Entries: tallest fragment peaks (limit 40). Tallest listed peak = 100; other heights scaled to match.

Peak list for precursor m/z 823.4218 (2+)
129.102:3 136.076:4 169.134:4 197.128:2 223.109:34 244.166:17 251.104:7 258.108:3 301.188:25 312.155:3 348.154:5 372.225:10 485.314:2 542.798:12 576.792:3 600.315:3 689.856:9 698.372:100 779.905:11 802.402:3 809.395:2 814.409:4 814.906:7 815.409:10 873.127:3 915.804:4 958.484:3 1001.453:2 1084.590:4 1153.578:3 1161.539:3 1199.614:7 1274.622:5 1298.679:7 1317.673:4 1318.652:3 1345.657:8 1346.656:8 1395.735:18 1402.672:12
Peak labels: 244.166 -> y2+ +PK | 301.188 -> y3+ +G | 372.225 -> y4+ +A | 485.314 -> y5+ +L | 1084.590 -> y11+ | 542.798 -> y11++ | 1199.614 -> y12+ +D | 600.315 -> y12++ | 1298.679 -> y13+ +V | 1395.735 -> y14+ +P | 698.372 -> y14++ | 779.905 -> y15++ +Y | 251.104 -> b2+ +SY | 348.154 -> b3+ +P | 1161.539 -> b11+ | 1274.622 -> b12+ +L | 1345.657 -> b13+ +A | 1402.672 -> b14+ +G | 129.102 -> y1-H2O+ | 689.856 -> y14-NH3++ | 223.109 -> a2+ | 814.409 -> precursor-H2O++ | 814.906 -> precursor-NH3++ | 169.134 -> int(PV-CO) | 197.128 -> int(PV) | 312.155 -> int(PVD) | 136.076 -> imm(Y) | 815.409 -> precursor-NH3++ isotope | 1346.656 -> b13+ isotope
Proposed peptide: SYPVDNQRGSGLAGPK
Confidence: very high
Mods: none
Molecular formula: C70H112N22O24
Monoisotopic mass: 1644.8220 Da
Precursor mass error: +4.3 ppm
Explained intensity: 91%
Cleavages seen: 9 of 15
From protein: Actin-binding protein WASF2 (WASF2, Q9Y6W5)
Taxon: Homo sapiens
Precursor neutral mass: 1644.829 Da

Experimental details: Source species: Homo sapiens. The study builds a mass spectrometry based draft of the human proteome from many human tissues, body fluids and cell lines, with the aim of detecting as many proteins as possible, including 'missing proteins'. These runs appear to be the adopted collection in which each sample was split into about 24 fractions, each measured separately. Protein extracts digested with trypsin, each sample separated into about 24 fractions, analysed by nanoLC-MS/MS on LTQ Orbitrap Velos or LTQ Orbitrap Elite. Peptides were fragmented with HCD.